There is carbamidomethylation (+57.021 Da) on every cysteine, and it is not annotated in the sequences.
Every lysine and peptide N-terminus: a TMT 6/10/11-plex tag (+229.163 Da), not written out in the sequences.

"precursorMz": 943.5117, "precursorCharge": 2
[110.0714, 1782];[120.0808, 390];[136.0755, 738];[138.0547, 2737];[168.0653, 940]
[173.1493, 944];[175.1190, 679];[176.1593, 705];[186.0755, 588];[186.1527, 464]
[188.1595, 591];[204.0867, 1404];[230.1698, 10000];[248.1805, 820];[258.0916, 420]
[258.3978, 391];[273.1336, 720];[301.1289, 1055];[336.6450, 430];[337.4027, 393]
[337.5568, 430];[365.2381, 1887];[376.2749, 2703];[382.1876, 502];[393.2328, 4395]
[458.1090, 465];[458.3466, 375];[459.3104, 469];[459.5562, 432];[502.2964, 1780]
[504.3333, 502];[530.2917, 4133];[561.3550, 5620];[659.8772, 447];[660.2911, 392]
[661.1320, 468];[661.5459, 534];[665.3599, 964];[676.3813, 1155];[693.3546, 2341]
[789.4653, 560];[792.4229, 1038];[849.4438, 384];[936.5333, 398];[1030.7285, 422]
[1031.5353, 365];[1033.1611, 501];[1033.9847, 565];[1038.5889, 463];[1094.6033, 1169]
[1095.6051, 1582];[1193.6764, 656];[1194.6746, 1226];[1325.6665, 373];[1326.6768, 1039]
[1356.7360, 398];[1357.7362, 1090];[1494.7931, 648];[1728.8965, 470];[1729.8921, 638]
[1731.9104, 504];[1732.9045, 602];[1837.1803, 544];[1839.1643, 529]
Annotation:
mz,ion
376.27,y1
504.33,y2
561.36,y3
676.38,y4
789.47,y5
936.53,y6
1094.60,y8
1193.68,y9
1356.74,y10
393.23,b1
530.29,b2
693.35,b3
792.42,b4
849.44,b5
1325.67,b9
365.24,a1
502.30,a2
665.36,a3
273.13,internal HY-28
301.13,internal HY
110.07,imm H
120.08,imm F
136.08,imm Y
230.17,whole tag
1095.61,y8 M+1
Sequence: YHYVGTFLDGQK - 99%
Chemical formula: C83[13C]8H134N18[15N]2O23 | Monoisotopic mass: 1885.0140 Da | Error: -2.7 ppm | Explained intensity: 65% | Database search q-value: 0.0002 | From protein: Peptidyl-prolyl cis-trans isomerase FKBP9 (Fkbp9, Q9Z247) | Protein's organism: Mus musculus | Measured neutral mass: 1885.009 Da

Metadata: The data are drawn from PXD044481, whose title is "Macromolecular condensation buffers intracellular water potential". Derived from Mus musculus. Sample details: material: primary lung fibroblasts; tmt channels: control, hypoosmotic, hyperosmotic, low temperature, high temperature (duplicates) mixed in one run. For digestion, trypsin was used. Fragment spectra were generated by HCD and measured on Q Exactive.